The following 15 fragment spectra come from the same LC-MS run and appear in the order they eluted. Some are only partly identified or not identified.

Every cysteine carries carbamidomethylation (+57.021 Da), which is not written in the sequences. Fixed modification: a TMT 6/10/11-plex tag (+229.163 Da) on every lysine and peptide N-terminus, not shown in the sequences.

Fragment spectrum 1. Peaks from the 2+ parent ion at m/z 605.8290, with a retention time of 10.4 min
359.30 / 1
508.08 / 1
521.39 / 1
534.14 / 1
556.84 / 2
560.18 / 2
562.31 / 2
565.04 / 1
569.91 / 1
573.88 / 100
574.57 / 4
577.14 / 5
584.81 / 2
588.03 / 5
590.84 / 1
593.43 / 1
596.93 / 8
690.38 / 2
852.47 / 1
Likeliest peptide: ESYRDRR
Match confidence: unlikely, 35%
Annotation: 596.93: precursor-18^2

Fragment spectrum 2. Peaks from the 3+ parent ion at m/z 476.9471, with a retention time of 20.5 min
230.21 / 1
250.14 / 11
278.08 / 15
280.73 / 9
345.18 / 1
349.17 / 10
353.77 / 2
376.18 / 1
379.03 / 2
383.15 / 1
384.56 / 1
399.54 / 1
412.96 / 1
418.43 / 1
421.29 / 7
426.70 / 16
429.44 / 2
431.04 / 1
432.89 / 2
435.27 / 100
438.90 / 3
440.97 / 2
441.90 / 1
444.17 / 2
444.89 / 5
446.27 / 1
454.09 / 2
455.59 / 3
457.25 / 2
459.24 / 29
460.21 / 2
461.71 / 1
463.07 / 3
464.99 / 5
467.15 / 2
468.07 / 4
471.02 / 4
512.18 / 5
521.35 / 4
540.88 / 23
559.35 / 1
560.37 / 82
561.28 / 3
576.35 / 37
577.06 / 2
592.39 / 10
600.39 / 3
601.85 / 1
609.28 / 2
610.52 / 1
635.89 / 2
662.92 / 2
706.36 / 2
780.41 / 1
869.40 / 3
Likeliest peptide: unknown

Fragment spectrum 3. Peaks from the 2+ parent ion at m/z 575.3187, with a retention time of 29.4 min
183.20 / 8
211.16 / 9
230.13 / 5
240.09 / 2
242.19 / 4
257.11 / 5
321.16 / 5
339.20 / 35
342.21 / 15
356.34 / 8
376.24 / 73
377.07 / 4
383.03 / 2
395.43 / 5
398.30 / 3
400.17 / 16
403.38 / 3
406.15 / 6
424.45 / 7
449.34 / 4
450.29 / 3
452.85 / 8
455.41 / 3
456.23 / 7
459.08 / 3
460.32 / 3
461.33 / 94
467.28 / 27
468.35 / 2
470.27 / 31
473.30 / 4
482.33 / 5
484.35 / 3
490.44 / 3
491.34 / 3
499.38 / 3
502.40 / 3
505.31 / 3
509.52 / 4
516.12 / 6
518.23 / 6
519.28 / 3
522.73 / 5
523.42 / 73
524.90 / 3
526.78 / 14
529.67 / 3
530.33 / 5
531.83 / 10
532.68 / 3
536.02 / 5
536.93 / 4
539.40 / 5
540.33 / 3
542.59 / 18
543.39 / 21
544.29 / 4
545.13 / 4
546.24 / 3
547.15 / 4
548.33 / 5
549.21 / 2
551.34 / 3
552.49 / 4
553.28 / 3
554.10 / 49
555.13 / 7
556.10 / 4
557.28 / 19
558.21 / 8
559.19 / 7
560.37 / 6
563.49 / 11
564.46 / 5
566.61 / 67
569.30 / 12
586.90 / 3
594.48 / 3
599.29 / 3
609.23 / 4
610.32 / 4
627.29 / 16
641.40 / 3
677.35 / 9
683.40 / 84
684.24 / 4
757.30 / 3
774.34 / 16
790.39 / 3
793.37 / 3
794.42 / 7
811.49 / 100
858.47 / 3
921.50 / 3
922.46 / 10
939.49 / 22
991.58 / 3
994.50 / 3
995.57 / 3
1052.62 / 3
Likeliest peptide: no confident match

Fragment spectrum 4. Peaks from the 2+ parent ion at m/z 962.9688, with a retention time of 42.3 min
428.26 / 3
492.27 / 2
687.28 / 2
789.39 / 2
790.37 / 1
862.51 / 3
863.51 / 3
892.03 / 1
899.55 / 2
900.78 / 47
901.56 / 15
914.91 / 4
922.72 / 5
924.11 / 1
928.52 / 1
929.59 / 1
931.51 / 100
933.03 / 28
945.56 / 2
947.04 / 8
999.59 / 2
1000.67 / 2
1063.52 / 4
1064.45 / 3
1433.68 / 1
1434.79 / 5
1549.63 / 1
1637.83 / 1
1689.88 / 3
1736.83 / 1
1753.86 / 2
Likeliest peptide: unidentified

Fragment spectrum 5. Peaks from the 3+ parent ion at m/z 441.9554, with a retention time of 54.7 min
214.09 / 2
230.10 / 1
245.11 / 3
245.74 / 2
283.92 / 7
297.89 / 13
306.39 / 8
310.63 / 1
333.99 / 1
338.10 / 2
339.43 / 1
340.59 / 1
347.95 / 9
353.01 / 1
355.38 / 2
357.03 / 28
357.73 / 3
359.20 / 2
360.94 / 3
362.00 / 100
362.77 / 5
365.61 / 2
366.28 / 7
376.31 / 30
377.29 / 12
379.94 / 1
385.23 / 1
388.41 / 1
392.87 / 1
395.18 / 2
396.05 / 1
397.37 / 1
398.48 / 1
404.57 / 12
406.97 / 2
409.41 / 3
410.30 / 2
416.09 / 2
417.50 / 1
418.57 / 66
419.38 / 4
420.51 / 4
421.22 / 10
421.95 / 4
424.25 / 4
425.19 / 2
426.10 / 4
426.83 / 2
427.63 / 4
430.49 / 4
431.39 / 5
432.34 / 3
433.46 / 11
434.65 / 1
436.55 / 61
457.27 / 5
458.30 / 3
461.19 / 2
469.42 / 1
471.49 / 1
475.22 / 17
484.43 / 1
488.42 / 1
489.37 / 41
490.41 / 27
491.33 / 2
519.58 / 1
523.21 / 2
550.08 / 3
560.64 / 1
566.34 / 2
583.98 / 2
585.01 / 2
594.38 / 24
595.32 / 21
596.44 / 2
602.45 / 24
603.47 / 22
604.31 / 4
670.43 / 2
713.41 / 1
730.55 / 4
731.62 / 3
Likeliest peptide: NLHQILK
Match confidence: likely, 80%
Alternative assignments: NLHQLLK - unlikely, 5%
Annotation (first sequence): 376.31: y1, 489.37: y2, 602.45: y3, 730.55: y4, 457.27: b2, 594.38: b3, 297.89: b3^2, 362.00: b4^2, 418.57: b5^2, 475.22: b6^2, 566.34: a3

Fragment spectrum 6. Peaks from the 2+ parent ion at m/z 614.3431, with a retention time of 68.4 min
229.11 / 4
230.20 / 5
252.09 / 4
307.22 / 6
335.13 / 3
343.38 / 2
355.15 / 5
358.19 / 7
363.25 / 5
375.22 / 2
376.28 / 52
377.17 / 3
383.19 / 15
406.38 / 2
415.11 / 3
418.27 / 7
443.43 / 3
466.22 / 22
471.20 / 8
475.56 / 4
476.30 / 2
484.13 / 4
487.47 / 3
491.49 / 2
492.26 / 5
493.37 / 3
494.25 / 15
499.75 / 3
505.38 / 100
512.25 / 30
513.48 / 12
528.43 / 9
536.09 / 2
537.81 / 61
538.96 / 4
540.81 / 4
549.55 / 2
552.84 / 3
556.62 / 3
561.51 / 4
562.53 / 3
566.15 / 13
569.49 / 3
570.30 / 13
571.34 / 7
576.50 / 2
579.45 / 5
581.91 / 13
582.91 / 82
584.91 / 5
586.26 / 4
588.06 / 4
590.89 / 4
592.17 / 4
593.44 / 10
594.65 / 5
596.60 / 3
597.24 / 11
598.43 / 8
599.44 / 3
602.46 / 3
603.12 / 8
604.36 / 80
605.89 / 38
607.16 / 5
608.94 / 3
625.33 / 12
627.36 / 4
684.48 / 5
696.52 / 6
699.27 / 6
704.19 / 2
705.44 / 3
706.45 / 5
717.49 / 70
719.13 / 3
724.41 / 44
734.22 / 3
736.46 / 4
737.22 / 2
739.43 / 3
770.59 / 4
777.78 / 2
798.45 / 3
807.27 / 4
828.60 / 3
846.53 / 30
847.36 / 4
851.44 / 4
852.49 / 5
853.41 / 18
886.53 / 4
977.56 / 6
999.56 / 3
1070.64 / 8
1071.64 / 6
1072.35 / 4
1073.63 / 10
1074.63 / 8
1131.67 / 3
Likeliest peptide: not identified

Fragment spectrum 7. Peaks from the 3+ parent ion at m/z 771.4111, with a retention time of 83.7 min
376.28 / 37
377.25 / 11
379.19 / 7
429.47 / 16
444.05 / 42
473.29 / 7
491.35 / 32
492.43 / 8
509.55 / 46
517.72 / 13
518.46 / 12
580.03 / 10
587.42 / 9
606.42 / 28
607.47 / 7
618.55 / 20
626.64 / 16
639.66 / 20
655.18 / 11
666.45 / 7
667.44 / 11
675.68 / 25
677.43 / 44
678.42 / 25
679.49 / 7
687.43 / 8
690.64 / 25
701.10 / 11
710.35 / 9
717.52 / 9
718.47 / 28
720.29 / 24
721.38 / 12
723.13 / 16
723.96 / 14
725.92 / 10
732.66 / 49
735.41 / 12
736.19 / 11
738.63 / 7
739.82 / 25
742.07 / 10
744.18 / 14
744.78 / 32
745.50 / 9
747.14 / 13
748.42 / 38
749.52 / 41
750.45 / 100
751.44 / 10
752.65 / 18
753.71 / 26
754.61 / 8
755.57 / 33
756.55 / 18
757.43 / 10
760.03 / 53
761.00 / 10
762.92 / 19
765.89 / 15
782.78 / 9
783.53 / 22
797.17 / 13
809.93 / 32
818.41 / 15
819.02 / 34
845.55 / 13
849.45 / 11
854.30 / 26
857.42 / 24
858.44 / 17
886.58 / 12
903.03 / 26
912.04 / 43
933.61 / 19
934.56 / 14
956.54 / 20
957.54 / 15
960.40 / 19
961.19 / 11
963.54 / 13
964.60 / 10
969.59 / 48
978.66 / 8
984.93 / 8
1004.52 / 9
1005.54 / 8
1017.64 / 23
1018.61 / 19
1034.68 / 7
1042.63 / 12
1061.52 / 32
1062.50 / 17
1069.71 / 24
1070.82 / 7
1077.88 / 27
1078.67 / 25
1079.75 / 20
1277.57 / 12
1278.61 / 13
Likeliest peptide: no peptide assigned

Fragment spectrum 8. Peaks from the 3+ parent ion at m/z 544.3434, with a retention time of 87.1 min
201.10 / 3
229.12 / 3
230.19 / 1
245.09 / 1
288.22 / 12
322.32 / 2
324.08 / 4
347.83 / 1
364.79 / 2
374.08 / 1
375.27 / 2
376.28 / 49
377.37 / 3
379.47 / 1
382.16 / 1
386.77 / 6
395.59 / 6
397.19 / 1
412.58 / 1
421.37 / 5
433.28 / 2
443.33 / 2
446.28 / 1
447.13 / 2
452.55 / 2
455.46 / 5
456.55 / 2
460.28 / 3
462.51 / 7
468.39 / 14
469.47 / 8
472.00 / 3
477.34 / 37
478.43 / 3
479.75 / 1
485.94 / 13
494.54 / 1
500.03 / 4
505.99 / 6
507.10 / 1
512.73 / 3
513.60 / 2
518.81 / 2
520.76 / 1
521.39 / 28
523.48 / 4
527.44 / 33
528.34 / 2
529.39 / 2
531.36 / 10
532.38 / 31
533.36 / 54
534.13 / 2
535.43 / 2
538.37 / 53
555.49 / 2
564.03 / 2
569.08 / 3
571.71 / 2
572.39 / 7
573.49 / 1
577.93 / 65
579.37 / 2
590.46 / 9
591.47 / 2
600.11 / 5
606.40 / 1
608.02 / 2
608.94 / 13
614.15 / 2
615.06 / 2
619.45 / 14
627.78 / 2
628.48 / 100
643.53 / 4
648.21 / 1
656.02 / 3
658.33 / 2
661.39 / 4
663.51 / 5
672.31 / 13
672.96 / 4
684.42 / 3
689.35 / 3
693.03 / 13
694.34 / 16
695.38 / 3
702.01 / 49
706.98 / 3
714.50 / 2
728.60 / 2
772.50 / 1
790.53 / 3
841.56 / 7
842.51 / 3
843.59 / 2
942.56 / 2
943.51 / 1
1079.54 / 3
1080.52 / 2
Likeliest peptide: VTSPNITVTLK
Match confidence: probable, 85%
Alternative assignments: VTSPNITVLTK - unlikely, 5%
Annotation (first sequence): 376.28: y1, 590.46: y3, 790.53: y5, 728.60: b5, 841.56: b6, 421.37: b6^2, 472.00: b7^2, 521.39: b8^2, 628.48: b10^2, 619.45: b10-18^2, 538.37: precursor-18^3, 377.37: y1 iso1, 591.47: y3 iso1, 842.51: b6 iso1

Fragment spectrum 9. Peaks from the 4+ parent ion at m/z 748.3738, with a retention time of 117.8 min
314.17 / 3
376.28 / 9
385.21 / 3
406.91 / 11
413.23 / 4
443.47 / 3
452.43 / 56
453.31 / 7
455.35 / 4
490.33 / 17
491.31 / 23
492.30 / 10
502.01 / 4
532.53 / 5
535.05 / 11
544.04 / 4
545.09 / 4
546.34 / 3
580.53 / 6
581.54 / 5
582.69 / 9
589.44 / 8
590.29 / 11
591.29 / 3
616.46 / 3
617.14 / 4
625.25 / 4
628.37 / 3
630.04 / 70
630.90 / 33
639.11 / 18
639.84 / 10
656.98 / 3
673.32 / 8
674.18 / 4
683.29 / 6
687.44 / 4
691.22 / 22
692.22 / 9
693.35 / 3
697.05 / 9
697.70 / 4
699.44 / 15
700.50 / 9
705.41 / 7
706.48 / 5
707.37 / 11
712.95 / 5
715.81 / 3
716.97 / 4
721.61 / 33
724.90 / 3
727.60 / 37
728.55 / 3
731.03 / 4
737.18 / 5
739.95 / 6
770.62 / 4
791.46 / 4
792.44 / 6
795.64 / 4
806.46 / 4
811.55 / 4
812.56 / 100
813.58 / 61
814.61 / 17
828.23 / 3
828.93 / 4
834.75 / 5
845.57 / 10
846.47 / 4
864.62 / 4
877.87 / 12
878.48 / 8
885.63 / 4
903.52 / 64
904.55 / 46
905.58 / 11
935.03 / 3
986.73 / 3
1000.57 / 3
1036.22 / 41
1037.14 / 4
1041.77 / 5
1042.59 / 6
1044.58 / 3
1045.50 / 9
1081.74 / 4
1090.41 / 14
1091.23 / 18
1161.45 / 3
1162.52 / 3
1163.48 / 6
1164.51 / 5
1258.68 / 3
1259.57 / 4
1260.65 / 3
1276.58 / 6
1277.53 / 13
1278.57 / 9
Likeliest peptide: no peptide assigned

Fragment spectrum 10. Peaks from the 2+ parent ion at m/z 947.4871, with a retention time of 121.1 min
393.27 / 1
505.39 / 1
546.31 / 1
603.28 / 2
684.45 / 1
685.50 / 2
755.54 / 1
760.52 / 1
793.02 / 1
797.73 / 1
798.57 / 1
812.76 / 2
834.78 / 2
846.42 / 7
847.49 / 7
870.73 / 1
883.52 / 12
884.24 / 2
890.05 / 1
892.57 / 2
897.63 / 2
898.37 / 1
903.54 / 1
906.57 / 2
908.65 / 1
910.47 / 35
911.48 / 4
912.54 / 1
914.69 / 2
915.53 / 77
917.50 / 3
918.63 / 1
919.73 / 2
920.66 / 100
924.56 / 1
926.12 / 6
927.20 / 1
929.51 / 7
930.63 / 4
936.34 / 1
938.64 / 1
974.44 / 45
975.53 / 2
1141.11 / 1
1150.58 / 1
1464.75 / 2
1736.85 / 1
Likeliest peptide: M[+15.9949]FTSM[+15.9949]DPPPVELIR
Match confidence: possible, 60%
Annotation: 920.66: y8, 974.44: b6, 975.53: b6 iso1

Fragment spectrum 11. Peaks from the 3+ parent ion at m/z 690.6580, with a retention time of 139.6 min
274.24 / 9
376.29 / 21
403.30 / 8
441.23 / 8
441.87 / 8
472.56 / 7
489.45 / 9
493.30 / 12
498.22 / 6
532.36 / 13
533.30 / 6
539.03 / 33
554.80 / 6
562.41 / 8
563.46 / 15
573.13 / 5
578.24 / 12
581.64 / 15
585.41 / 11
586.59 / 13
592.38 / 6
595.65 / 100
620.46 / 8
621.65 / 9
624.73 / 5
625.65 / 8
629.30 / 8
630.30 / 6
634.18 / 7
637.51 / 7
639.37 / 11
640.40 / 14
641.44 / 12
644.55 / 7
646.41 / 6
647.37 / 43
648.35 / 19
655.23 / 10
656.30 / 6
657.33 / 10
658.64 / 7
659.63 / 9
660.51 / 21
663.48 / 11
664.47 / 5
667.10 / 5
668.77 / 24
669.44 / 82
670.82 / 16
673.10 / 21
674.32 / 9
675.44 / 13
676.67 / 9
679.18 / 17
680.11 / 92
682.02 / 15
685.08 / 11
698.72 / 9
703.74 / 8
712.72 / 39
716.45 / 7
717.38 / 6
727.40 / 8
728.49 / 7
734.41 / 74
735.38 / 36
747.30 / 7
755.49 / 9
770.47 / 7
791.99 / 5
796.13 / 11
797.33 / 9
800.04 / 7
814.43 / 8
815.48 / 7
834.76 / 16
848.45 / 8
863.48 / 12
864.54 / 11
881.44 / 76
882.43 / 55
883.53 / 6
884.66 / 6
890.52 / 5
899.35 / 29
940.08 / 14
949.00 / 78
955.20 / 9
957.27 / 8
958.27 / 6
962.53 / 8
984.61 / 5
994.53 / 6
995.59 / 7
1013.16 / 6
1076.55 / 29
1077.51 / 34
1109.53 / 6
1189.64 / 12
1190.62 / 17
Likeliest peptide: none found

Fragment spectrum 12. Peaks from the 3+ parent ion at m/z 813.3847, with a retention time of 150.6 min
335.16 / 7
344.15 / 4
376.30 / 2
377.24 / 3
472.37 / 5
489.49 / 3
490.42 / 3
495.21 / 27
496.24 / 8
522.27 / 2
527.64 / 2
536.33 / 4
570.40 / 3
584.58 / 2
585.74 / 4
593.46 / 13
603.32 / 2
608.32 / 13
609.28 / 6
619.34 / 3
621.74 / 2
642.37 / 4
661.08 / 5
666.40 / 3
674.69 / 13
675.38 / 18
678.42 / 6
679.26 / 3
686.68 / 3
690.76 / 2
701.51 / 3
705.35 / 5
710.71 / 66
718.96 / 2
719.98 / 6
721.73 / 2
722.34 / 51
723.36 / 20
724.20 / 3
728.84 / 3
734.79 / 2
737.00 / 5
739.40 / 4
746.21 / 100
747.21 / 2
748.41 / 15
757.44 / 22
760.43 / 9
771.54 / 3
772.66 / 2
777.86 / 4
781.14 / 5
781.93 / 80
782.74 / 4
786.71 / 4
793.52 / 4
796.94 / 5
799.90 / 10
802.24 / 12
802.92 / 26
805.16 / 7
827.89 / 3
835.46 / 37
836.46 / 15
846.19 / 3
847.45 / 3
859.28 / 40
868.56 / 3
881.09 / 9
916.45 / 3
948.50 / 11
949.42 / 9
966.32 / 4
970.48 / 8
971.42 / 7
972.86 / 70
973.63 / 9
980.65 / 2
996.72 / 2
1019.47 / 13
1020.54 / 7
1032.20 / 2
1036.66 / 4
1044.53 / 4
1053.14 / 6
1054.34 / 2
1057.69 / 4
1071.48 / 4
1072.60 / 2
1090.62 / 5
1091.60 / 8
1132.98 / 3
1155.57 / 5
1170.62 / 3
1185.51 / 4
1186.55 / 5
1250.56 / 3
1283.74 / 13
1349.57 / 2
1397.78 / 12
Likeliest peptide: YESDM[+15.9949]VTGGYAALINLCCR
Match confidence: confident, 99%
Annotation: 335.16: y2, 495.21: y3, 608.32: y4, 722.34: y5, 835.46: y6, 948.50: y7, 1019.47: y8, 1090.62: y9, 522.27: b2, 970.48: b6, 1071.48: b7, 1185.51: b9, 593.46: b9^2, 674.69: b10^2, 710.71: b11^2, 746.21: b12^2, 802.24: b13^2, 859.28: b14^2, 972.86: b16^2, 705.35: y5-17, 496.24: y3 iso1, 723.36: y5 iso1, 836.46: y6 iso1, 1020.54: y8 iso1, 1072.60: b7 iso1

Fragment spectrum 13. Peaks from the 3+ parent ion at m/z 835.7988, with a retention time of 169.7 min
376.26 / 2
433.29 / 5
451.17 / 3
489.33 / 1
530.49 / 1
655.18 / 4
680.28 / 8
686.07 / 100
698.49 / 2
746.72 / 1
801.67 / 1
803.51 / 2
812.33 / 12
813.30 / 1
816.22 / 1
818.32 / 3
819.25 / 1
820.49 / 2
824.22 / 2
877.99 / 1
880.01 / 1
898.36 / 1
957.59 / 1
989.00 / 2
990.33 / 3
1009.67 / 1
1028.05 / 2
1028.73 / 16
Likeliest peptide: unassigned

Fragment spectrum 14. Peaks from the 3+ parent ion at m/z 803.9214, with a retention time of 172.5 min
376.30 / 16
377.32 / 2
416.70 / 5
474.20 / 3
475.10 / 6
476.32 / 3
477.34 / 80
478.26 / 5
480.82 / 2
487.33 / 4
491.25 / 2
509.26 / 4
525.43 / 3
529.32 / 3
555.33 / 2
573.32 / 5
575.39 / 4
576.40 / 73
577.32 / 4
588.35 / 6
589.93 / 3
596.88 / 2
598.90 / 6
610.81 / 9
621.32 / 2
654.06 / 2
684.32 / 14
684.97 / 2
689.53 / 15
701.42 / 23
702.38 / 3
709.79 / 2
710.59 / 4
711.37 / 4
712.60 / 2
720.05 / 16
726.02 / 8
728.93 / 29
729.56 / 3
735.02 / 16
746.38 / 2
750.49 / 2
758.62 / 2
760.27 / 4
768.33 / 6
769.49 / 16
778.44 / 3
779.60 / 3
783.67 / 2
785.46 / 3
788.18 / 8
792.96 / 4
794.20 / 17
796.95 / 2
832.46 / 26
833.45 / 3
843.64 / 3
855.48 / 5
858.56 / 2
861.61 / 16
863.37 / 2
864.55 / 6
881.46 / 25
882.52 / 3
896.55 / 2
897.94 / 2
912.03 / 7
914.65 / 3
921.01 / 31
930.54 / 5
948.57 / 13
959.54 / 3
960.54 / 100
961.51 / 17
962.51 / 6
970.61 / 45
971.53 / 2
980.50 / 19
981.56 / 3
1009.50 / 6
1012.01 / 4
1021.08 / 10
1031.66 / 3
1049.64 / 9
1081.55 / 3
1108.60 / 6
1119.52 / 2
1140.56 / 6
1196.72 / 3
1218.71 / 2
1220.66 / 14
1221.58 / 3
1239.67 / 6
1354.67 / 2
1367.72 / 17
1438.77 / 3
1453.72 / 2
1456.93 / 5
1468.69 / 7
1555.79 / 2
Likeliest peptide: no peptide assigned

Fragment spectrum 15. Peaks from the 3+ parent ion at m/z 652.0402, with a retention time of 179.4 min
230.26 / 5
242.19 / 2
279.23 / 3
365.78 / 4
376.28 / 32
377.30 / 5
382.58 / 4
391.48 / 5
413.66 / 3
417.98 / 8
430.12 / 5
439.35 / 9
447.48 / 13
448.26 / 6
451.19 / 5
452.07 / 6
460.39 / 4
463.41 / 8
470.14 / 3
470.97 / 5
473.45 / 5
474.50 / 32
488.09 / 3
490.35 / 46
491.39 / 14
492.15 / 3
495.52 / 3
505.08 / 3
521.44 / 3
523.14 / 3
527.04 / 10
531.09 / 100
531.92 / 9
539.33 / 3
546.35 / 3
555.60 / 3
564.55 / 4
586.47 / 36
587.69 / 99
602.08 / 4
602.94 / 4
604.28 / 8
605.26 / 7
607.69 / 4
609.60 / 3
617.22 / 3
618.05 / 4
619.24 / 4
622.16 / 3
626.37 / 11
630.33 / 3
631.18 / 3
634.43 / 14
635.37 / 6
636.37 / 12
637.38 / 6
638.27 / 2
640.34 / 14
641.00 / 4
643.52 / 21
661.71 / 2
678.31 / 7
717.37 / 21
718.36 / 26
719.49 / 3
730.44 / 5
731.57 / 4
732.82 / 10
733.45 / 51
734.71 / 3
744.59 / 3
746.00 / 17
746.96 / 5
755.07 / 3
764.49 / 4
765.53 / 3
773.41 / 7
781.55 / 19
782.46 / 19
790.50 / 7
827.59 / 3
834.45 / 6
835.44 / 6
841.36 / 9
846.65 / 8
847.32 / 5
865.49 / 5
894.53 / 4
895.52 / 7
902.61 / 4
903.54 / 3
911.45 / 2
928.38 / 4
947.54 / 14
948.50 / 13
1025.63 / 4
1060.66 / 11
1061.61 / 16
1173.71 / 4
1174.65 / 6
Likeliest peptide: unassigned

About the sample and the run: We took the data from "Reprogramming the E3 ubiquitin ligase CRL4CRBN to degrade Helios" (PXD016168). Biological source: Homo sapiens. The study develops small-molecule molecular glues that reprogram the CRL4-CRBN E3 ligase to degrade the Treg transcription factor Helios. Global proteomics in Jurkat cells treated with DMSO (triplicate) or 1 µM of compound ALV1 or ALV2 for 4 hours assesses degradation selectivity, with all conditions multiplexed in one TMT 11-plex pool analysed as 24 fractions. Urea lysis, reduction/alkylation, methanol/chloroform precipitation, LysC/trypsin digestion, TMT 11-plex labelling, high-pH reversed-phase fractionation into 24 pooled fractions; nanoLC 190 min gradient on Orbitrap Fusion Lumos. Sample conditions: run type: fraction series; strain: Jurkat; material: cells; health: T-cell acute lymphoblastic leukemia cell line; time: 4 hours; tmt channels: vehicle (DMSO) x3, ALV1 1 µM, ALV2 1 µM; fraction: 9. The proteins underwent trypsin digestion. Instrument = Orbitrap Fusion Lumos; fragmentation = CID. Fragment masses are of low resolution, good to about 0.5 m/z.